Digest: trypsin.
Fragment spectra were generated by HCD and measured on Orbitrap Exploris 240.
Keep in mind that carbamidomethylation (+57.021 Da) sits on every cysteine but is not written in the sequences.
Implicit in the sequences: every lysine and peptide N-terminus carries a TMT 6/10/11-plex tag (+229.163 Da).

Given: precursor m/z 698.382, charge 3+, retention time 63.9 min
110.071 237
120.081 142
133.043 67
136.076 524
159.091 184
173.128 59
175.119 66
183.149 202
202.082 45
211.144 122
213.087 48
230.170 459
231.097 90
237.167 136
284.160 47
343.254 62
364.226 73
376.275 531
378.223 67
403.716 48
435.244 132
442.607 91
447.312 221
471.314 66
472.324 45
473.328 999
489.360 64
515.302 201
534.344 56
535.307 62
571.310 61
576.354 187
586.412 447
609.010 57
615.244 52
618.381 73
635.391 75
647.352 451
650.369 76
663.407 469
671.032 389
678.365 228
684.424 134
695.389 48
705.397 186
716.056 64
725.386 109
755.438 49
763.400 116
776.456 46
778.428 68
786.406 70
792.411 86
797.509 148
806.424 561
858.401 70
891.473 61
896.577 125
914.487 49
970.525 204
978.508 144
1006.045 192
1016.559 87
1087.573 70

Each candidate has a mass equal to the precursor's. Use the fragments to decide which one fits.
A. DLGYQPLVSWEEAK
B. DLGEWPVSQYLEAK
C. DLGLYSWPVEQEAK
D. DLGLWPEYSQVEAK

The answer is A, DLGYQPLVSWEEAK. Ion types: b and y; matched: 10 for A, 5 for B, 4 for C and 4 for D.

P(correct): 99%
Matched peaks: 806.42 b5; 376.28 y1; 136.08 immonium Y; 230.17 tag ion; 678.37 b4; 447.31 y2; 515.30 b3; 576.35 y3; 705.40 y4; 159.09 immonium W; 978.51 y6; 1016.56 b7; 650.37 a4; 778.43 a5; 891.47 y5